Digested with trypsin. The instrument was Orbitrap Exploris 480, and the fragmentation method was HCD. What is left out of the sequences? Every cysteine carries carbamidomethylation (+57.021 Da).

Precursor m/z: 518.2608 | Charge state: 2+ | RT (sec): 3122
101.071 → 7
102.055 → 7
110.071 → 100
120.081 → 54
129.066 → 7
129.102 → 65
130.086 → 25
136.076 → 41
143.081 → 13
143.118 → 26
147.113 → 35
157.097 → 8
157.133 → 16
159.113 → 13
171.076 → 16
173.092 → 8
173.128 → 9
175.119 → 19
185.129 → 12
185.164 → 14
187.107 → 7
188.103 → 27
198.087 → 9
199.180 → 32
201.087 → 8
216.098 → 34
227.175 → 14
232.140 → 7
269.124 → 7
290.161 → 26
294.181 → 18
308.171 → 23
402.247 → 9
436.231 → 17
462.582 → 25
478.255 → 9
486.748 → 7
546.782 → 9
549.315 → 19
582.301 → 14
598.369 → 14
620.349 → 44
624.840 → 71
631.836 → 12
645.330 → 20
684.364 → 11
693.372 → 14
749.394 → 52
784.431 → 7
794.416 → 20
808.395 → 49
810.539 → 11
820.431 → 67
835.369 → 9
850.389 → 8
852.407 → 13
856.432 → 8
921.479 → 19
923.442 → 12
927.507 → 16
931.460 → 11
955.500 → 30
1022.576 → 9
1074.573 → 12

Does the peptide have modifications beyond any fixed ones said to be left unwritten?
None.

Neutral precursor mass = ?
Computed: 1034.507 Da. Method: (m/z − 1.00728) × 2.

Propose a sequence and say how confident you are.
NTAEALFNR 0.90

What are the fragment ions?
102.06: immonium E, 120.08: immonium F, 175.12: y1, 188.10: a2, 198.09: b2-H2O, 216.10: b2, 269.12: b3-H2O, 436.23: y3, 549.32: y4, 620.35: y5, 749.39: y6, 820.43: y7, 921.48: y8

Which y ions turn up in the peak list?
y1, y3, y4, y5, y6, y7 and y8.